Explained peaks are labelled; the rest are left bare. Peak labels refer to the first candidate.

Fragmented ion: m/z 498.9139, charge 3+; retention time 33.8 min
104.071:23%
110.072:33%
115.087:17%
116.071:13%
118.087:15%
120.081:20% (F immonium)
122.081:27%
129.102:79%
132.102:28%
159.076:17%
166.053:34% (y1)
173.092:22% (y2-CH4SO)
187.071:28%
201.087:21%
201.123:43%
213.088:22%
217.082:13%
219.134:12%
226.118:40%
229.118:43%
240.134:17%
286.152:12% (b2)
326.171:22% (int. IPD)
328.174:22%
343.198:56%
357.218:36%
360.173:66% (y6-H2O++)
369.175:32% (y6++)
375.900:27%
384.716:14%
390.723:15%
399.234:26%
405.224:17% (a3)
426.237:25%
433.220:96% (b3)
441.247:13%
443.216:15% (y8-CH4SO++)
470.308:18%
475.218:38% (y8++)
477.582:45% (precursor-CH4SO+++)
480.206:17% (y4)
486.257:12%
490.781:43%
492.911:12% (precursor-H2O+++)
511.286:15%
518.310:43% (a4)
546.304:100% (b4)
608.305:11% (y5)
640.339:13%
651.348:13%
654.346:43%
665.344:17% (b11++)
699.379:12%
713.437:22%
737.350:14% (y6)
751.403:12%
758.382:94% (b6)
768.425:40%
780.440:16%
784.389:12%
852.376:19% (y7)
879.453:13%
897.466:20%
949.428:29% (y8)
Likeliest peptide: REFIPDEKKDAM[+15.9949]
Reliability: almost certain, 99%
Competing matches: none
Modifications: oxidation on M12
Formula: C64H103N17O22S
Monoisotopic mass: 1493.7184 Da
Explained intensity: 43%
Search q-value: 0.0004
Protein: Nuclear factor interleukin-3-regulated protein (NFIL3, Q16649)
Residues whose order the peaks leave open: R1-E2, K9-A11

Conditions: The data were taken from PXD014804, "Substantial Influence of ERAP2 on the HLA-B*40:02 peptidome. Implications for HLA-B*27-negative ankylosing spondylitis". Species of origin: Homo sapiens. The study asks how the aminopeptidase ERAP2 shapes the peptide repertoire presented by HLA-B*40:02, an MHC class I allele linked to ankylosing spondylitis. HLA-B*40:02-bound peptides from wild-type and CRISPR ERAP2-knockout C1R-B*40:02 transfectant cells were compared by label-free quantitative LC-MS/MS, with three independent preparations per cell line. Sample details: strain: HMy2.C1R transfected with HLA-B*40:02; material: B lymphoblastoid cells; extract: HLA class I-bound peptides (W6/32 immunoaffinity, acid elution). No protease was added before measurement. Which instrument and fragmentation? Q Exactive and HCD.